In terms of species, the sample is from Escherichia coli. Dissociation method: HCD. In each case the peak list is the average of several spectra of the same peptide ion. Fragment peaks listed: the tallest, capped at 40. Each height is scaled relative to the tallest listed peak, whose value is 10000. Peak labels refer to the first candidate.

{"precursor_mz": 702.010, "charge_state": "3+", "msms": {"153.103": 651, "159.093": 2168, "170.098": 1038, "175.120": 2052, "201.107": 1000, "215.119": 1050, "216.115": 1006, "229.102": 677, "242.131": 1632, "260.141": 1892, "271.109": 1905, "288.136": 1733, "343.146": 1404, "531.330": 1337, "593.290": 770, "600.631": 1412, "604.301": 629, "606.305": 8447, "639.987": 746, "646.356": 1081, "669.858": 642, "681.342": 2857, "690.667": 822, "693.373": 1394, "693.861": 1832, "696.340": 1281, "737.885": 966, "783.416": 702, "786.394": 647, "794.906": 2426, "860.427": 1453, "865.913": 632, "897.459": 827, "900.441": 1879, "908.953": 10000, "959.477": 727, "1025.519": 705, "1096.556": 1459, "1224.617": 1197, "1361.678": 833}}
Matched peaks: y1 +R 175.120, y4 +EKV 531.330, y5 +D 646.356, y6 +H 783.416, y7 +N 897.459, y8 +Q 1025.519, y9 +A 1096.556, y10 +Q 1224.617, y11 +H 1361.678, y11 2+ 681.342, y12 2+ +L 737.885, y13 2+ +N 794.906, y14 2+ +M 860.427, y15 2+ +P 908.953, y15 3+ 606.305, y16 2+ +T 959.477, y16 3+ 639.987, b2 +WT 288.136, y13-NH3 2+ 786.394, y15-NH3 2+ 900.441, a2 260.141, precursor-NH3 3+ 696.340, int PM-CO 201.107, int PM 229.102, int PMN 343.146, int PMNLH 593.290, Imm-W 159.093
Best match: WTPMNLHQAQNHDEKVR
Estimated confidence: 99%
Modified residues: none | Formula: C90H138N30O27S | Bond coverage: 14 of 16 | From protein: HTH-type transcriptional regulator UlaR (ulaR, P0A9W0) | Position in protein: 66-82